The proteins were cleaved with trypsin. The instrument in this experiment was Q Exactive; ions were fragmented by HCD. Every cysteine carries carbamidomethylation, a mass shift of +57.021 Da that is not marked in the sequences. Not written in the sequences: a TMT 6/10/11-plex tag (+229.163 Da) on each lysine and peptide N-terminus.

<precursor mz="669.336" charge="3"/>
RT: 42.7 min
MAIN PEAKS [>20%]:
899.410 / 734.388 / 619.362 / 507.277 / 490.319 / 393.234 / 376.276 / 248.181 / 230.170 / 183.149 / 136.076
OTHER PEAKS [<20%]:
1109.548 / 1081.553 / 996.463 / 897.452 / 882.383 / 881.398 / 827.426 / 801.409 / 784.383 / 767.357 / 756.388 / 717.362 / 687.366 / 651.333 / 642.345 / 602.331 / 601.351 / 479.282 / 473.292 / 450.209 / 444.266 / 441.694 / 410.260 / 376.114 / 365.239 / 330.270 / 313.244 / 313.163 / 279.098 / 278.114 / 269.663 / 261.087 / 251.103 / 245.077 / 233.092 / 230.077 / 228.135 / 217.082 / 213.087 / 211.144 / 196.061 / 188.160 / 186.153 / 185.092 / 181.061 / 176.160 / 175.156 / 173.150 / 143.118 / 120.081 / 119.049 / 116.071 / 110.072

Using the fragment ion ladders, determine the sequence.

The precursor ion (m/z 669.336, charge 3+) has a neutral mass of 2004.986 Da.

y series, C-terminal residue first, counted from water plus a proton (19.018):
y1 376.276: +357.258 = K(+229.16)
y2 490.319: +114.043 = N
y3 619.362: +129.043 = E
y4 734.388: +115.026 = D
y5 897.452: +163.064 = Y
Intact peptide (MH+) less the final y ion: 1108.54 = an unassigned stretch

From the N-terminus, the b series, with one proton (1.007) as its origin:
b1 393.234: +392.227 = Y with the terminal +229.16
b2 507.277: +114.043 = N
b4 784.383: +277.106 = possibly N + Y
b5 899.410: +115.027 = D
b6 996.463: +97.053 = P
b7 1109.548: +113.085 = L/I

What the steps support is YN(277.106 Da)DPLYDENK; they leave the rest open. L = Leu or Ile.

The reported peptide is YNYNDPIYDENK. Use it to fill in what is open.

The gap of 277.106 is YN, calculated 277.106.
The peptide's calculated mass is 2004.983 Da.

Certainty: 99%
Fragment assignments: 230.17 is intact tag, 136.08 is imm(Y), 899.41 is b5, 507.28 is b2, 376.28 is y1, 490.32 is y2, 183.15 is int PI-28, 734.39 is y4, 619.36 is y3, 393.23 is b1, 897.45 is y5, 784.38 is b4, 642.35 is a3, 365.24 is a1, 601.35 is y3-18, 882.38 is b5-17, 279.10 is int YD, 211.14 is int PI, 185.09 is int DP-28, 251.10 is int YD-28, 473.29 is y2-17, 479.28 is a2, 756.39 is a4, 245.08 is int DE, 230.08 is int ND, 217.08 is int DE-28, 996.46 is b6, 278.11 is int NY, 881.40 is b5-18, 1081.55 is a7, 213.09 is int DP, 602.33 is y3-17, 767.36 is b4-17, 717.36 is y4-17, 1109.55 is b7